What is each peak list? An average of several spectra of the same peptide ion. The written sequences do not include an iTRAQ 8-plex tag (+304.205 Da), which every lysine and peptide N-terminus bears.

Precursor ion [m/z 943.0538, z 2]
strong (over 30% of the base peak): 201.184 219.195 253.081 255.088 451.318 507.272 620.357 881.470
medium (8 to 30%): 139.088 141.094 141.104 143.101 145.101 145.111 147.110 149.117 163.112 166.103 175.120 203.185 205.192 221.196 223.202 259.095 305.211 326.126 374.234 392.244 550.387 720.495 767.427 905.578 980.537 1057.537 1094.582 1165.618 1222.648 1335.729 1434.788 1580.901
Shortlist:
1. SDLFNVNAGIVK (0.99)
Elemental formula: C71[13C]14H141N21[15N]2O24
Calculated monoisotopic mass: 1884.0930 Da
Protein: Malate dehydrogenase (mdh, P61889)
Protein positions: 88-99
Taxon: Escherichia coli
Order not fixed by the main ion series: none
Fragment annotation: intact tag (305.211); b1+ (392.244); y1+ (451.318); b2+ (507.272); y2+ (550.387); b3+ (620.357); y4+ (720.495); b4+ (767.427); b5+ (881.470); y6+ (905.578); b6+ (980.537); b7+ (1094.582); b8+ (1165.618); b9+ (1222.648); b10+ (1335.729); b11+ (1434.788)

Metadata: Sample source (organism): Escherichia coli. These are HCD spectra.